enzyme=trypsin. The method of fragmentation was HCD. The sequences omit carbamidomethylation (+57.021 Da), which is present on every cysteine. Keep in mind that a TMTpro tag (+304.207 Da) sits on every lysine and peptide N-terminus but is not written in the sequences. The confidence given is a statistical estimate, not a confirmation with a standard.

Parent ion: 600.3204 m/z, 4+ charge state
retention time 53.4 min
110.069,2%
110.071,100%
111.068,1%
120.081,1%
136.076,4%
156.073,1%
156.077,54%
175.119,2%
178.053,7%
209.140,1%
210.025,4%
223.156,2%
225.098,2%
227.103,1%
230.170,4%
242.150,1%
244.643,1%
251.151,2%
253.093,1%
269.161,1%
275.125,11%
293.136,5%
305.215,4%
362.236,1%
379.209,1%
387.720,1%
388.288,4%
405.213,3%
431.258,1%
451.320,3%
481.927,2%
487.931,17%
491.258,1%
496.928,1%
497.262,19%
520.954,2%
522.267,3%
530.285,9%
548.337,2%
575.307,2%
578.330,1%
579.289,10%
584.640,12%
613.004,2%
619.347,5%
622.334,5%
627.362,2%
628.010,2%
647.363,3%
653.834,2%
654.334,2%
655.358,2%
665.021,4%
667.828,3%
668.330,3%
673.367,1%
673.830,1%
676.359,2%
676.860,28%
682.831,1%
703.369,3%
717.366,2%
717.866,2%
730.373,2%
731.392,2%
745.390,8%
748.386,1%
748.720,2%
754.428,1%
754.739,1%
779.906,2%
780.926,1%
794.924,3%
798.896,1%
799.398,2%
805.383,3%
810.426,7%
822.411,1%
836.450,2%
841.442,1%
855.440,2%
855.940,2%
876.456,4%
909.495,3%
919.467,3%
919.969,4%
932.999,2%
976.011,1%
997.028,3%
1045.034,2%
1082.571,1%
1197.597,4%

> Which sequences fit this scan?
GCGPEKDHVYLQLHH
Probability: 99%

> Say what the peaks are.
| m/z | ion |
|---|---|
| 156.077 | y1 |
| 293.136 | y2 |
| 136.076 | y3+++ |
| 647.363 | y5 |
| 810.426 | y6 |
| 909.495 | y7 |
| 362.236 | b1 |
| 522.267 | b2 |
| 579.289 | b3 |
| 805.383 | b5 |
| 619.347 | b6++ |
| 676.860 | b7++ |
| 745.390 | b8++ |
| 497.262 | b8+++ |
| 794.924 | b9++ |
| 530.285 | b9+++ |
| 876.456 | b10++ |
| 584.640 | b10+++ |
| 932.999 | b11++ |
| 622.334 | b11+++ |
| 997.028 | b12++ |
| 665.021 | b12+++ |
| 275.125 | y2-H2O |
| 223.156 | internal-LH-CO |
| 225.098 | internal-DH-CO |
| 227.103 | internal-PE |
| 242.150 | internal-LQ |
| 251.151 | internal-LH |
| 253.093 | internal-DH |
| 379.209 | internal-QLH |
| 405.213 | internal-YLQ |
| 548.337 | internal-KD |
| 110.071 | Imm-H |
| 305.215 | intact tag |

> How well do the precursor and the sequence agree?
Referenced to the computed m/z of 600.3200, the error is +0.7 ppm.

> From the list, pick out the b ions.
b1, b2, b3, b5, b6, b7, b8, b9, b10, b11 and b12.

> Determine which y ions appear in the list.
y1, y2, y3, y5, y6 and y7.

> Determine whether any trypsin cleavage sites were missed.
Cleavage did not occur after K6; the total is 1.